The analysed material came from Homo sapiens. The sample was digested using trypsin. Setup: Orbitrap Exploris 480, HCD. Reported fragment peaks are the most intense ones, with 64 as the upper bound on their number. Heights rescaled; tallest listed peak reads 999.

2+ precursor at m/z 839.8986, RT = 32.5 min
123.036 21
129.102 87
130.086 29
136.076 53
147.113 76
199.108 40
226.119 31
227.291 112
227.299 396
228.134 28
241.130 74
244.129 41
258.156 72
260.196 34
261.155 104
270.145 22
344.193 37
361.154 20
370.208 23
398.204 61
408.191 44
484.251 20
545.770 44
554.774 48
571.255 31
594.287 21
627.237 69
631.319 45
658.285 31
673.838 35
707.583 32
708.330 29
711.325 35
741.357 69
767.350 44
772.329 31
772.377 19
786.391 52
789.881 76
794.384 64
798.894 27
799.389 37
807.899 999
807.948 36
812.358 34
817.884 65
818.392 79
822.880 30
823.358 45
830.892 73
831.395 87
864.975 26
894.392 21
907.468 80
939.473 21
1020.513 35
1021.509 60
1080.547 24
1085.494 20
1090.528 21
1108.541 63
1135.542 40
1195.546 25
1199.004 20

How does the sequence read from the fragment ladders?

Neutral mass 1677.783 Da (precursor m/z 839.8986, 2+).

Stepping through the y ions from the C-terminus, beginning from water plus a proton (19.018):
y1 147.113: +128.095 = K
y2 261.155: +114.042 = N
y3 408.191: +147.036 = M(+15.99)
y4 571.255: +163.064 = Y
y5 658.285: +87.030 = S
y6 772.329: +114.044 = N
y? 1195.546: +423.217 = an unread stretch
Delta (MH+ - last y): 483.24 = an unread stretch

From a start of one proton (1.007), the b ions read from the N-terminal end:
b2 258.156: +257.149 = possibly E + K, or R + T (order not shown)
b4 484.251: +226.095 = possibly E + P (order not shown)
b5 631.319: +147.068 = F
b6 794.384: +163.065 = Y
b7 907.468: +113.084 = L/I
b8 1021.509: +114.041 = N
b9 1108.541: +87.032 = S

From these steps alone: (257.149 Da)(226.095 Da)FYLNSYM[Oxidation]NK. L = Leu or Ile.

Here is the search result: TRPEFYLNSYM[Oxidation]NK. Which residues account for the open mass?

257.149 Da is TR, whose residues add up to 257.149.
226.095 Da is PE, whose residues add up to 226.095.
Peptide mass: 1677.782 Da (calculated).

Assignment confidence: very high, 99%
Assigned peaks: 147.11 y1, 261.16 y2, 408.19 y3, 571.26 y4, 658.29 y5, 772.33 y6, 1195.55 y9, 711.33 y11^2+, 258.16 b2, 484.25 b4, 631.32 b5, 794.38 b6, 907.47 b7, 1021.51 b8, 1108.54 b9, 554.77 b9^2+, 129.10 y1-H2O, 130.09 y1-NH3, 244.13 y2-NH3, 344.19 y3-CH4SO, 594.29 y5-CH4SO, 708.33 y6-CH4SO, 241.13 b2-NH3, 1090.53 b9-H2O, 545.77 b9-H2O^2+, 1080.55 a9, 807.90 precursor-CH4SO^2+, 830.89 precursor-H2O^2+, 136.08 Y immonium, 831.40 precursor-H2O^2+ isotope